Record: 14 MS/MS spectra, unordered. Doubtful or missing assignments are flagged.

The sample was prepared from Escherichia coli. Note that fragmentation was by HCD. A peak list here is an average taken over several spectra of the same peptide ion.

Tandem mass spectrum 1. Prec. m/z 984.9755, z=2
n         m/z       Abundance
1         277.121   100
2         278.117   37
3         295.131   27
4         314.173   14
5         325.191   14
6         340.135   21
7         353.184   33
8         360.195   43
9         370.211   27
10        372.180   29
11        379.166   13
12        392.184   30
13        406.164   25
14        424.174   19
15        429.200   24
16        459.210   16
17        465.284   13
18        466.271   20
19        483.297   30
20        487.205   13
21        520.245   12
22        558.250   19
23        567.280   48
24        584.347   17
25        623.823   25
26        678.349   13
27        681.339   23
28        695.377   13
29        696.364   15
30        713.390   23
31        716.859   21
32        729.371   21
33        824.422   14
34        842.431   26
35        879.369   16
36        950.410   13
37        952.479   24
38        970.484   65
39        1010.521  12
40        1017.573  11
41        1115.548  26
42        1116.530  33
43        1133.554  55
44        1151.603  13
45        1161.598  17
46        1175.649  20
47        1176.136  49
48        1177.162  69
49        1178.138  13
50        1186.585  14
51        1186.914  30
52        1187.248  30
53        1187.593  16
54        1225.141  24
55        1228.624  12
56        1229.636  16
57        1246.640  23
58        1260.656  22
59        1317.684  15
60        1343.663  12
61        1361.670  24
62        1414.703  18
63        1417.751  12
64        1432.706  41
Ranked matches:
#1 QQILTEEQYLDALEEF (confidence 0.99)
Molecular formula: C88H133N19O32; Intensity explained: 54%; Order not shown by the fragments: Q1-I3, E15-F16
Peak labels: 277.12 is y2-18, 295.13 is y2, 314.17 is int. ALE, 353.18 is b3-17, 370.21 is b3, 372.18 is int. LEE, 392.18 is int. YLD, 406.16 is y3-18, 424.17 is y3, 429.20 is int. DALE, 465.28 is b4-18, 466.27 is b4-17, 483.30 is b4, 520.25 is int. QYLD, 584.35 is b5, 695.38 is b6-18, 696.36 is b6-17, 713.39 is b6, 824.42 is b7-18, 842.43 is b7, 952.48 is b8-18, 970.48 is b8, 1115.55 is b9-18, 1116.53 is b9-17, 1133.55 is b9, 1228.62 is b10-18, 1229.64 is b10-18 isotope, 1246.64 is b10, 1343.66 is b11-18, 1361.67 is b11, 1414.70 is b12-18, 1432.71 is b12

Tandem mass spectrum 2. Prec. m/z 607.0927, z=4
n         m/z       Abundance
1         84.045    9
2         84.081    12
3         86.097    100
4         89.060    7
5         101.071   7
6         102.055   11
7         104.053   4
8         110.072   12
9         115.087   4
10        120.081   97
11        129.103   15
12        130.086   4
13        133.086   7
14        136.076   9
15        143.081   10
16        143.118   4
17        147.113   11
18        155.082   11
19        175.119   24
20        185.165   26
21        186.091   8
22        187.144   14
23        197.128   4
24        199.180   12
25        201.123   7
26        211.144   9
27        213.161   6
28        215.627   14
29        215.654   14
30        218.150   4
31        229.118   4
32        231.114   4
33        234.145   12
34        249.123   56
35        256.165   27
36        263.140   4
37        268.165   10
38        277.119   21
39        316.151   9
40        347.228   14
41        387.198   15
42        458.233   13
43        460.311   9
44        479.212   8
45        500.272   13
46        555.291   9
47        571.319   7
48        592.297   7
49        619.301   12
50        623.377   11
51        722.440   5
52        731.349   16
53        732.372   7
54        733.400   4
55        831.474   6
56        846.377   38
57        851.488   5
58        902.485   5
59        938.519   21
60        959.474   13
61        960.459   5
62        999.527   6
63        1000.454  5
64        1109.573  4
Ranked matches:
#1 Q(pyro)VLAKPKPHTKFESEVYILSK (confidence 0.90)
Molecular formula: C114H181N27O31; Intensity explained: 42%; Order not shown by the fragments: Q1-E13
Peak labels: 84.05 is a1, 84.08 is K-17 immonium, 86.10 is L/I immonium, 102.06 is E immonium, 110.07 is H immonium, 120.08 is F immonium, 129.10 is y1-18, 130.09 is y1-17, 136.08 is Y immonium, 147.11 is y1, 234.15 is y2, 316.15 is int. SEV, 347.23 is y3, 460.31 is y4, 479.21 is int. SEVY, 623.38 is y5, 722.44 is y6, 851.49 is y7, 938.52 is y8

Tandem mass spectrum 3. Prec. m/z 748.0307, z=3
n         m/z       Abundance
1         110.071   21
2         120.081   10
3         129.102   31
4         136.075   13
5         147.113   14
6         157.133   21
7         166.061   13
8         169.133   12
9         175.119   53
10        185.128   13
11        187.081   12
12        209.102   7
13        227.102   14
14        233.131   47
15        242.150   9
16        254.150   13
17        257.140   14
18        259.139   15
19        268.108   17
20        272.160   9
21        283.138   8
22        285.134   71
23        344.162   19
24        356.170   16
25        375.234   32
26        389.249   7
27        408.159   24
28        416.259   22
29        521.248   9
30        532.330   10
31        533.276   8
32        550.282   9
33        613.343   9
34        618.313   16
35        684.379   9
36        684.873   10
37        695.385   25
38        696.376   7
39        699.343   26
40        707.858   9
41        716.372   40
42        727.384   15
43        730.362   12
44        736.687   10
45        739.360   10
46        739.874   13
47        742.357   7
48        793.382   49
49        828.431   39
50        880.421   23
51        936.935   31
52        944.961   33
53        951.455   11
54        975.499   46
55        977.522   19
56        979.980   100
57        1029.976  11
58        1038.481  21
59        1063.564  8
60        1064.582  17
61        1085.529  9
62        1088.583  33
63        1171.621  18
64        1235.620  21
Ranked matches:
#1 PIHALYPAN(deam)PESASPYSPSSR (confidence 0.90)
Molecular formula: C100H148N26O33; Intensity explained: 19%; Order not shown by the fragments: P1-L5, P7-E11, P15-Y16, S17-S20
Peak labels: 110.07 is H immonium, 136.08 is Y immonium, 175.12 is y1, 532.33 is b5, 533.28 is y5, 695.39 is b6, 696.38 is b6 isotope, 742.36 is p-17^3+, 793.38 is y7, 880.42 is y8, 951.46 is y9, 1038.48 is y10

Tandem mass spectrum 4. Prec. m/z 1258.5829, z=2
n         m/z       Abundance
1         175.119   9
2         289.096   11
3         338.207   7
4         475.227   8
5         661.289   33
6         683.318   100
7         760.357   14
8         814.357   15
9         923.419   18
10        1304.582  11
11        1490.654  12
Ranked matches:
#1 Q(pyro)LLC(cam)QGMVLADAFYYVGENGER (confidence 0.90)
Molecular formula: C111H166N28O35S2; Intensity explained: 100%; Order not shown by the fragments: Q1-L3, C4-G6, V8-L9, A10-D11, A12-Y14, G17-E18, N19-E21
Peak labels: 175.12 is y1, 289.10 is int. C(cam)Q, 338.21 is b3, 475.23 is y4, 661.29 is y6, 683.32 is b6, 760.36 is y7, 814.36 is b7, 923.42 is y8, 1304.58 is y11, 1490.65 is y13

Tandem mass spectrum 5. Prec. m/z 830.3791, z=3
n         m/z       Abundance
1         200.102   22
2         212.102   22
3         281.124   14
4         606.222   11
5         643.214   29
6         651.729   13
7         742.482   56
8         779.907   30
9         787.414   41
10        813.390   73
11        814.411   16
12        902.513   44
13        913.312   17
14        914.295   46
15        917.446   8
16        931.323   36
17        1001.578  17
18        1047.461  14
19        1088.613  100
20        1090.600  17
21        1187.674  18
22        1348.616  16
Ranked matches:
#1 QC(cam)MHC(cam)VDPNC(cam)VSVC(cam)PVSALKK (confidence 0.90)
Molecular formula: C101H169N31O32S5; Intensity explained: 65%; Order not shown by the fragments: Q1-D7, P8-C10, P15-K21
Peak labels: 212.10 is int. PN, 643.21 is b10-17^2+, 651.73 is b10^2+, 742.48 is y7, 779.91 is y14^2+, 902.51 is y8, 913.31 is b7-18, 914.30 is b7-17, 931.32 is b7, 1001.58 is y9, 1088.61 is y10, 1187.67 is y11

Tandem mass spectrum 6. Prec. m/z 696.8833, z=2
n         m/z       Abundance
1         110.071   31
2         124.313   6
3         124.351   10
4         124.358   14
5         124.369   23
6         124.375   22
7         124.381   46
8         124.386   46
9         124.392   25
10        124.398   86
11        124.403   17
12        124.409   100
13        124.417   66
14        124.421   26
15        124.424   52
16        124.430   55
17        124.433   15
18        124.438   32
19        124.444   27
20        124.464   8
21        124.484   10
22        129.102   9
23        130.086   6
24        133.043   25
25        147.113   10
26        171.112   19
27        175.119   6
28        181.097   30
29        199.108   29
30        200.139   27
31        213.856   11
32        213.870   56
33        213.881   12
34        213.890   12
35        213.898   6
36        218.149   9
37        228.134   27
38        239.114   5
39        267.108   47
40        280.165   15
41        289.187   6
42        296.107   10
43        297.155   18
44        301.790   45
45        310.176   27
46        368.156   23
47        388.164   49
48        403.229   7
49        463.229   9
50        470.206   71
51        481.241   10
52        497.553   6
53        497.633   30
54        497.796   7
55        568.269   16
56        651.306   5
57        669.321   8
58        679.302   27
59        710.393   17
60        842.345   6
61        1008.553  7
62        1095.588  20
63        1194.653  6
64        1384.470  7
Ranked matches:
#1 PTVSGQLHAVNAAK (confidence 0.90)
Molecular formula: C60H101N19O19; Intensity explained: 16%; Order not shown by the fragments: P1-T2, G5-L7, H8-V10
Peak labels: 110.07 is H immonium, 129.10 is y1-18, 130.09 is y1-17, 147.11 is y1, 171.11 is a2, 181.10 is b2-18, 199.11 is b2, 200.14 is y2-18, 218.15 is y2, 280.17 is b3-18, 289.19 is y3, 403.23 is y4, 710.39 is y7, 1008.55 is y10, 1095.59 is y11, 1194.65 is y12

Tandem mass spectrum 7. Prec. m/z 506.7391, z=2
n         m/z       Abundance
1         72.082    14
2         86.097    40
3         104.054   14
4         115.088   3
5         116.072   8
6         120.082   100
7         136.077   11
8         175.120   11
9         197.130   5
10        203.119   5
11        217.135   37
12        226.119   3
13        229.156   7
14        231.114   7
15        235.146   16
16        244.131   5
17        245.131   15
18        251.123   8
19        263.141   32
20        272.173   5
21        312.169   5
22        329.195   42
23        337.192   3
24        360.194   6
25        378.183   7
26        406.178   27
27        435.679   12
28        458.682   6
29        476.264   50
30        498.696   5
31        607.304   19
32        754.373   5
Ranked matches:
#1 Q(pyro)FFMFGPR (confidence 0.99)
Molecular formula: C50H65N11O10S; Intensity explained: 55%; Order not shown by the fragments: Q1-F2
Peak labels: 104.05 is M immonium, 120.08 is F immonium, 175.12 is y1, 231.11 is a2, 272.17 is y2, 312.17 is y3-17, 329.20 is y3, 378.18 is a3, 406.18 is b3, 476.26 is y4, 607.30 is y5, 754.37 is y6

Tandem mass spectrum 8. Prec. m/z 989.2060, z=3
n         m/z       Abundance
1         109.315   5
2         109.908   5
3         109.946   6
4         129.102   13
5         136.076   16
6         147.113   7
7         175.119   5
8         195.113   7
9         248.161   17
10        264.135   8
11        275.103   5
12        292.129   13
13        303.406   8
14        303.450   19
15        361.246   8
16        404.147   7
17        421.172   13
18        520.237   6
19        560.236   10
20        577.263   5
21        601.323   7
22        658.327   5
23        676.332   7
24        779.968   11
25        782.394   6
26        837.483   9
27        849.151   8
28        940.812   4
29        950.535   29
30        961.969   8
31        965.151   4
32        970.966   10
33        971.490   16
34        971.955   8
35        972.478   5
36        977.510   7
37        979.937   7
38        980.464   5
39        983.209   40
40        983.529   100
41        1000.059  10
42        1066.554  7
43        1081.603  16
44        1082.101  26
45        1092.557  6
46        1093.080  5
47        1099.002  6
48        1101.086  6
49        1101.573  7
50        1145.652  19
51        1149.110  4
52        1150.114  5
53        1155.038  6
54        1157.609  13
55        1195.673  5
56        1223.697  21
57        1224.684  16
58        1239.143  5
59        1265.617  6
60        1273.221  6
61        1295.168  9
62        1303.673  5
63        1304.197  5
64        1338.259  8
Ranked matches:
#1 QYEVGVKYVPEDRPIVVTGALYQLTK (confidence 0.99)
Molecular formula: C137H217N33O40; Intensity explained: 70%; Order not shown by the fragments: Q1-Y2, P10-E11, P14-A20
Peak labels: 129.10 is y1-18, 136.08 is Y immonium, 147.11 is y1, 248.16 is y2, 264.14 is a2, 275.10 is b2-17, 292.13 is b2, 361.25 is y3, 404.15 is b3-17, 421.17 is b3, 520.24 is b4, 560.24 is b5-17, 577.26 is b5, 658.33 is b6-18, 676.33 is b6, 779.97 is y14^2+, 782.39 is b13^2+, 837.48 is y15^2+, 849.15 is y23^3+, 950.54 is y17^2+, 983.21 is p-18^3+, 983.53 is p-17^3+, 1000.06 is y18^2+, 1066.55 is b9, 1081.60 is y19^2+, 1082.10 is y19^2+ isotope, 1092.56 is b20-17^2+, 1101.09 is b20^2+, 1101.57 is b20^2+ isotope, 1145.65 is y20^2+, 1149.11 is b21-17^2+, 1157.61 is b21^2+, 1223.70 is y22^2+, 1239.14 is b22^2+, 1273.22 is y23^2+

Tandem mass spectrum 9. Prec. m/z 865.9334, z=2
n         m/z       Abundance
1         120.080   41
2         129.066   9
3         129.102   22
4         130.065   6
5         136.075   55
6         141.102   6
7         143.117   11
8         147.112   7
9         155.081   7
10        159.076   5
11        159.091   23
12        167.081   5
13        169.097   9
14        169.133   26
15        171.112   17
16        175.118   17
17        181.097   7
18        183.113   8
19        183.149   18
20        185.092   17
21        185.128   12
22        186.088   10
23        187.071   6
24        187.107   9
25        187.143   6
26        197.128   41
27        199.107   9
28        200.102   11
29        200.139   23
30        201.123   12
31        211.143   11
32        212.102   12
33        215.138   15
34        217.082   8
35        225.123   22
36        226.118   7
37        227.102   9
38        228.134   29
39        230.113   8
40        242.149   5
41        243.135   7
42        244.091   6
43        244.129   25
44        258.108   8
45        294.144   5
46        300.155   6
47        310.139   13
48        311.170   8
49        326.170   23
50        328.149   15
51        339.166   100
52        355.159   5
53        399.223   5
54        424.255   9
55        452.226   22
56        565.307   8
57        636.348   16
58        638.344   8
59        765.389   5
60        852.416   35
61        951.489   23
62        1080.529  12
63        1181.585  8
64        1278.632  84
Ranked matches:
#1 Q(pyro)IN(deam)LPTEVSEAIYNR (confidence 0.99)
Molecular formula: C76H119N19O27; Intensity explained: 38%; Order not shown by the fragments: Q1-I2, N3-L4, Y13-N14
Peak labels: 136.08 is Y immonium, 175.12 is y1, 197.13 is a2, 225.12 is b2, 310.14 is int. PTE-18, 326.17 is int. N(deam)LP, 328.15 is int. PTE, 452.23 is y3, 565.31 is y4, 636.35 is y5, 765.39 is y6, 852.42 is y7, 951.49 is y8, 1080.53 is y9, 1181.59 is y10, 1278.63 is y11

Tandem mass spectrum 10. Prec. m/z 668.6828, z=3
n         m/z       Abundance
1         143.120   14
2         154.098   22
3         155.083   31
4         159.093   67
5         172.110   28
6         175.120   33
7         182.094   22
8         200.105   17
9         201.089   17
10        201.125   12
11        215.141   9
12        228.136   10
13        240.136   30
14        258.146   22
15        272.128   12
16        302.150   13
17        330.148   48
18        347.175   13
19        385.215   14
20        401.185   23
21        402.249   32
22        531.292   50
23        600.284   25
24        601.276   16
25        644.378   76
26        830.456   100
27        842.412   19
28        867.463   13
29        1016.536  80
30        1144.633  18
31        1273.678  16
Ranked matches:
#1 QAFAAELEKWWLEVQR (confidence 0.99)
Molecular formula: C94H138N24O25; Intensity explained: 87%; Order not shown by the fragments: Q1-A2, A4-L7, V14-Q15
Peak labels: 159.09 is W immonium, 172.11 is a2, 175.12 is y1, 182.09 is b2-18, 200.11 is b2, 201.09 is int. AE, 228.14 is int. VQ, 240.14 is int. EK-18, 258.15 is int. EK, 272.13 is int. AAE, 330.15 is b3-17, 347.18 is b3, 385.22 is int. AAEL, 401.19 is b4-17, 402.25 is y3, 531.29 is y4, 600.28 is b6-18, 601.28 is b6-18 isotope, 644.38 is y5, 830.46 is y6, 842.41 is b8-18, 1016.54 is y7, 1144.63 is y8, 1273.68 is y9

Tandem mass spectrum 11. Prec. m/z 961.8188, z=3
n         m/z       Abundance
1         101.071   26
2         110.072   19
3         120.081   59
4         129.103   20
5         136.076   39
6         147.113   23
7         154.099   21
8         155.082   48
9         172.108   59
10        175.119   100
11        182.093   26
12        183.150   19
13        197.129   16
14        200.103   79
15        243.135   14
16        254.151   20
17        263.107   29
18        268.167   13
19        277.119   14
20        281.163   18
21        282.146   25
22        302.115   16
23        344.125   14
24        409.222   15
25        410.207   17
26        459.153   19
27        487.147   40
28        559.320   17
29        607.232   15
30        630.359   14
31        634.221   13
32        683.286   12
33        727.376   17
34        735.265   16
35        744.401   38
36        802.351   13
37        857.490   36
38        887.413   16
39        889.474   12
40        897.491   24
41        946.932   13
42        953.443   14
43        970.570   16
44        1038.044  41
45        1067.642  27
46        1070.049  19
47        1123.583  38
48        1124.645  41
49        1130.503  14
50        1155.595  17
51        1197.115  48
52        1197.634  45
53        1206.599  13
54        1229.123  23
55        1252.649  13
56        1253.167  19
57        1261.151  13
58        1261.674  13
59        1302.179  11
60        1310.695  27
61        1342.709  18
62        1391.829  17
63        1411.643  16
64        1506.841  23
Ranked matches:
#1 QAVQFGNPAERN(deam)DIAM(ox)GPLINAAALER (confidence 0.85)
#2 QAVQFGN(deam)PAERNDIAM(ox)GPLINAAALER (confidence 0.10)
The site of the modification is ambiguous.
Molecular formula: C123H199N37O41S; Intensity explained: 56%; Order not shown by the fragments: Q1-A2, V3-Q4, F5-N7, P8-I14, A15-M16, G17-P18, A23-E26
Peak labels, taking the likeliest candidate: 101.07 is a1, 120.08 is F immonium, 155.08 is int. GP, 172.11 is a2, 175.12 is y1, 182.09 is b2-18, 200.10 is b2, 243.14 is int. LE, 268.17 is int. GPL, 281.16 is b3-18, 282.15 is b3-17, 302.12 is int. M(ox)GP, 409.22 is b4-18, 410.21 is b4-17, 559.32 is y5, 630.36 is y6, 744.40 is y7, 857.49 is y8, 970.57 is y9, 1038.04 is y20-64^2+, 1070.05 is y20^2+, 1124.65 is y11, 1197.12 is y23-64^2+, 1197.63 is y23-64^2+ isotope, 1229.12 is y23^2+, 1342.71 is y13, 1506.84 is y15-64

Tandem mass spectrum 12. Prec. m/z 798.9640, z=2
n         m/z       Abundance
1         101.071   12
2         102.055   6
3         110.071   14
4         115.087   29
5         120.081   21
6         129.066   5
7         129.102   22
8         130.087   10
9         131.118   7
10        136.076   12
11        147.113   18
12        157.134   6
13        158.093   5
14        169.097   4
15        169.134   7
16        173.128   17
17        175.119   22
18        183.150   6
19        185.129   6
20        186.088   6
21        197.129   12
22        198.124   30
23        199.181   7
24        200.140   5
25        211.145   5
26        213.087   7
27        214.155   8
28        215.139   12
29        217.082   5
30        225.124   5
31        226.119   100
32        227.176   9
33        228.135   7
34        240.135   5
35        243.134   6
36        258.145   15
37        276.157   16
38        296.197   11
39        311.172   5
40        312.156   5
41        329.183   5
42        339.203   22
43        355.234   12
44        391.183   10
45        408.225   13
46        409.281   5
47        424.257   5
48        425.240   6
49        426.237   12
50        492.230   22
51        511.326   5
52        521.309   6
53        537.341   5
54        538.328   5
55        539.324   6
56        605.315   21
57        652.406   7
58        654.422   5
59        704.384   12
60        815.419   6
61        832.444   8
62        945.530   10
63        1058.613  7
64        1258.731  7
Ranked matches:
#1 PQLSLLLQVLTDEK (confidence 0.99)
Molecular formula: C72H125N17O23; Intensity explained: 66%; Order not shown by the fragments: P1-Q2
Peak labels: 101.07 is Q immonium, 102.06 is E immonium, 129.10 is y1-18, 130.09 is y1-17, 147.11 is y1, 197.13 is int. LT-18, 198.12 is a2, 199.18 is int. LL-28, 200.14 is int. QV-28, 215.14 is int. LT, 217.08 is int. TD, 226.12 is b2, 227.18 is int. LL, 228.14 is int. QV, 258.15 is y2-18, 276.16 is y2, 311.17 is int. QLS-18, 329.18 is int. QLS, 339.20 is b3, 355.23 is int. LLQ, 391.18 is y3, 408.23 is b4-18, 426.24 is b4, 492.23 is y4, 511.33 is a5, 521.31 is b5-18, 539.32 is b5, 605.32 is y5, 652.41 is b6, 704.38 is y6, 815.42 is y7-17, 832.44 is y7, 945.53 is y8, 1058.61 is y9, 1258.73 is y11

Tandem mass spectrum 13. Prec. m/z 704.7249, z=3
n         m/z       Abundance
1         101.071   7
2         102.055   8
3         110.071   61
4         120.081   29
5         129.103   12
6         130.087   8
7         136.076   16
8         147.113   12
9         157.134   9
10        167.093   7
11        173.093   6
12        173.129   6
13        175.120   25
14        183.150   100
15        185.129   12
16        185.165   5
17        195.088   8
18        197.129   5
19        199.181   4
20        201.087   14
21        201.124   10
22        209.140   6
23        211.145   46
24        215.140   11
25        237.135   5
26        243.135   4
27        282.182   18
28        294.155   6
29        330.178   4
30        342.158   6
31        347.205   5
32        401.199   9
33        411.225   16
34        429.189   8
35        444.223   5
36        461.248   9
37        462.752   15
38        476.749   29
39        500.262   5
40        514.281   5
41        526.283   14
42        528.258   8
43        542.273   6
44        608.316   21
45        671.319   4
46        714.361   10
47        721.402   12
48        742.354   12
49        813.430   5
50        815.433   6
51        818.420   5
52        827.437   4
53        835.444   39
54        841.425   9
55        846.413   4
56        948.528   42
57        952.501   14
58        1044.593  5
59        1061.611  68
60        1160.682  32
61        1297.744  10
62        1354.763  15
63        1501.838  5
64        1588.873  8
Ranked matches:
#1 PLAEISFGHVLLNLFNTAR (confidence 0.99)
Molecular formula: C98H154N26O26; Intensity explained: 82%; Order not shown by the fragments: P1-L2, T17-A18
Peak labels: 102.06 is E immonium, 110.07 is H immonium, 120.08 is F immonium, 157.13 is int. LA-28, 167.09 is int. GH-28, 173.09 is int. TA, 173.13 is int. IS-28, 175.12 is y1, 183.15 is a2, 185.13 is int. LA, 195.09 is int. GH, 201.09 is int. AE, 201.12 is int. IS, 209.14 is int. HV-28, 211.15 is b2, 215.14 is int. EI-28, 237.14 is int. HV, 243.14 is int. EI, 282.18 is b3, 294.16 is int. GHV, 330.18 is y3-17, 342.16 is int. FGH, 347.21 is y3, 401.20 is int. AEIS, 411.23 is b4, 429.19 is int. SFGH, 444.22 is y4-17, 461.25 is y4, 476.75 is b9^2+, 526.28 is b10^2+, 608.32 is y5, 721.40 is y6, 815.43 is b8, 818.42 is y7-17, 835.44 is y7, 948.53 is y8, 1044.59 is y9-17, 1061.61 is y9, 1160.68 is y10, 1297.74 is y11, 1354.76 is y12, 1501.84 is y13, 1588.87 is y14

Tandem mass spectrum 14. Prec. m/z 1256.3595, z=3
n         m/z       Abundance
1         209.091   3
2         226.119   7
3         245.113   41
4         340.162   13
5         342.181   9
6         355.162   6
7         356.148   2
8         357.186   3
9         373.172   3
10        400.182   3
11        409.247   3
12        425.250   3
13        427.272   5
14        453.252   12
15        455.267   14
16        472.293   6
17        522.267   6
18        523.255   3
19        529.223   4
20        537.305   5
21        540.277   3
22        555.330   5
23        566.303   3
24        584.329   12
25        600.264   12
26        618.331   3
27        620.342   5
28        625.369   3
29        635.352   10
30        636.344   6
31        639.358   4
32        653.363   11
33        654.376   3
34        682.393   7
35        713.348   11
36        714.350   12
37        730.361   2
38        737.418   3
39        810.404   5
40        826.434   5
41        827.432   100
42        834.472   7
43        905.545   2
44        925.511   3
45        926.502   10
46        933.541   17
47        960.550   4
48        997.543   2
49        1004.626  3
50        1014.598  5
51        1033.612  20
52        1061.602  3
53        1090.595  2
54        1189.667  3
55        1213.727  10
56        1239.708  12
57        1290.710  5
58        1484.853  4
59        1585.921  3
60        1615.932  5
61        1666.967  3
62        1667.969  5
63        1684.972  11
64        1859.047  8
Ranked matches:
#1 PQNIPPLTQTPVVVPPFLQPEVMGVSKVKEAMAPK (confidence 0.60)
Peak labels: 209.09 is b2-17, 226.12 is b2, 340.16 is b3, 425.25 is a4, 453.25 is b4, 1090.60 is b10, 1290.71 is y24^2+, 1484.85 is b14